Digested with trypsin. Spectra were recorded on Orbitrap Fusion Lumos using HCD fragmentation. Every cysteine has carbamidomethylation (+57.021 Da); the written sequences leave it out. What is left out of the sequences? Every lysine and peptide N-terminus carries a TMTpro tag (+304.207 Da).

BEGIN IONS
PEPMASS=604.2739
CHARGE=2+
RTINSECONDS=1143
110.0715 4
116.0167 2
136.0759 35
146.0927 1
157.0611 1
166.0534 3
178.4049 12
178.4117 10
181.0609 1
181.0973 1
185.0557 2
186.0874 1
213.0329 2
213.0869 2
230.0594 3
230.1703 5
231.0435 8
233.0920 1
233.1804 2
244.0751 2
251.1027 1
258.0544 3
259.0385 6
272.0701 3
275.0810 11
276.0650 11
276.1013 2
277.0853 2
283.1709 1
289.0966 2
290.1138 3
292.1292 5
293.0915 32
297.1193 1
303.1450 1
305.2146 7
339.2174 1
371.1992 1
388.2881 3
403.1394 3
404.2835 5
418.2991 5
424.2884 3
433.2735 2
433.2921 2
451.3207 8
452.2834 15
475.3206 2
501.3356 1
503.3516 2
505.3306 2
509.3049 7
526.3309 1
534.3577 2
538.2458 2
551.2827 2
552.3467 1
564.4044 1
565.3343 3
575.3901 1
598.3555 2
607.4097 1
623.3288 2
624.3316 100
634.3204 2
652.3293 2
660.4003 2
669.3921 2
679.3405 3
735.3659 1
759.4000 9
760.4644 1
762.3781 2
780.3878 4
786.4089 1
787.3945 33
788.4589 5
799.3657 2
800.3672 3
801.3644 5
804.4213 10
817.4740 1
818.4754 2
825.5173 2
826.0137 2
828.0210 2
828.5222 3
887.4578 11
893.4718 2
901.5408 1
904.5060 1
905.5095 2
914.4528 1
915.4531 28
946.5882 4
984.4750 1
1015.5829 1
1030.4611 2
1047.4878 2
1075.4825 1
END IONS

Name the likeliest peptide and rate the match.
FGDYQCN 0.98

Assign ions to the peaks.
imm. Y = 136.0759, y2-H2O = 275.0810, y2-NH3 = 276.0650, internal QC = 289.0966, internal YQ = 292.1292, y2 = 293.0915, whole tag = 305.2146, y3-H2O = 403.1394, a1 = 424.2884, b1 = 452.2834, b2 = 509.3049, b3 = 624.3316, a4 = 759.4000, b4 = 787.3945, a5 = 887.4578, b5 = 915.4531, a6 = 1047.4878, b6 = 1075.4825

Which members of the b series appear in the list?
b1, b2, b3, b4, b5 and b6.